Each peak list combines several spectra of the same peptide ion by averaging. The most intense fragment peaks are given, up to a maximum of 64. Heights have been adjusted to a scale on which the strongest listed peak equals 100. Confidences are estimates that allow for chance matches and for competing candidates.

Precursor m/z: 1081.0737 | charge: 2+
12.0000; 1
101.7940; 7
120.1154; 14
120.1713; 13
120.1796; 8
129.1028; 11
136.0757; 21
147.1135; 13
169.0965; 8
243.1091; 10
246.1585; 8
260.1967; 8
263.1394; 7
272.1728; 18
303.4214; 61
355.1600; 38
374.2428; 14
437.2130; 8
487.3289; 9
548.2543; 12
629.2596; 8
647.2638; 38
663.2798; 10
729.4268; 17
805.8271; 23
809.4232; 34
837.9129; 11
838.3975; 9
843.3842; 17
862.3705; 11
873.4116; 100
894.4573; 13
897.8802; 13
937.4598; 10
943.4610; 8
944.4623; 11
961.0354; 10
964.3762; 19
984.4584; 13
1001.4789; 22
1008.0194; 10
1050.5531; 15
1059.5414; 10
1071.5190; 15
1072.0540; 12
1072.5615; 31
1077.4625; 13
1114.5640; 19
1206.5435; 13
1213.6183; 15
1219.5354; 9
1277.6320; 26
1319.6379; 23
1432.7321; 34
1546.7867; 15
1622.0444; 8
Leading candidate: Q(-17.03)ELANARYNYLINQLNIK
Estimated probability: 99%
Modifications: cyclisation to pyroglutamate on Q1
Theoretical neutral mass: 2160.1328 Da
Explained intensity: 28%
Source protein: Outer membrane protein TolC (tolC, P02930)
Position in protein: 406-423
Stretches of unproven order: Q1-E2, L3-Y10
Ion assignments: 129.1028 y1-H2O, 136.0757 Y immonium, 147.1135 y1, 260.1967 y2, 374.2428 y3, 487.3289 y4, 729.4268 y6, 837.9129 b14 2+, 894.4573 b15 2+, 961.0354 y16 2+, 1008.0194 b17 2+, 1072.0540 p-H2O 2+, 1072.5615 p-NH3 2+, 1206.5435 b10, 1319.6379 b11, 1432.7321 b12, 1546.7867 b13

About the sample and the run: Organism: Escherichia coli. MS2 fragmentation method: HCD.